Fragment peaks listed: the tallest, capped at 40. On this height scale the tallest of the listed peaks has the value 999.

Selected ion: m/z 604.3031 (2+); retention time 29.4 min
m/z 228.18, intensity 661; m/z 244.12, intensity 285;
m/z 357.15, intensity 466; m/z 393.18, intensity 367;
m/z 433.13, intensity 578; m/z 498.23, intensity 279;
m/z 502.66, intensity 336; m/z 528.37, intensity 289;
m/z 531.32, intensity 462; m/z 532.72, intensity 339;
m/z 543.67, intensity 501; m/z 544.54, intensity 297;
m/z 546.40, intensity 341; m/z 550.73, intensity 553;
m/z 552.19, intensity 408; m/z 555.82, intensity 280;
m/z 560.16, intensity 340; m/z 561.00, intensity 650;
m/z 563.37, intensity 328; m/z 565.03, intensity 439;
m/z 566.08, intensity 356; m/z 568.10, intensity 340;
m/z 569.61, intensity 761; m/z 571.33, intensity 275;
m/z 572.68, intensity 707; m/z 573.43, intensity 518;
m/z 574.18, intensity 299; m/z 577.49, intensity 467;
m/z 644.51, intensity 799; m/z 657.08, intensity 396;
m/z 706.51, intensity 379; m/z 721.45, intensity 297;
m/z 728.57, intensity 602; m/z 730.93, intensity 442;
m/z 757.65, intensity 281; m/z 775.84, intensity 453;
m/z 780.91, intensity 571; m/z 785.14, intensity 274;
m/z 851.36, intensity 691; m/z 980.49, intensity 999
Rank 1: NLEASM[+15.9949]ITNAK
Assignment confidence: 90%
Mods: oxidation on M6 | Matched intensity: 24% | Bonds covered: 4 of 10 | Observed mass: 1206.592 Da | Order taken from the database: N1-L2, A4-M6, T8-K11
Peaks accounted for: 228.18: b(2); 357.15: b(3); 433.13: y(4); 498.23: b(5)-NH3; 528.37: y(5)-H2O; 546.40: y(5); 851.36: y(8); 980.49: y(9)

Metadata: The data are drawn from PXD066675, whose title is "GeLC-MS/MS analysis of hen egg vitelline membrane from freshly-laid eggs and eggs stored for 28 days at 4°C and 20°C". Sample source (organism): Gallus gallus. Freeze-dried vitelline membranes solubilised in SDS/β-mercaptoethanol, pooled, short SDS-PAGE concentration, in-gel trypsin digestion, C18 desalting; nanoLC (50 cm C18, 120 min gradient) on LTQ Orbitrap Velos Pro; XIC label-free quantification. Cleaved with trypsin. For these measurements the instrument was LTQ Orbitrap Velos. Low-resolution MS/MS; allow 0.5 m/z on fragment masses.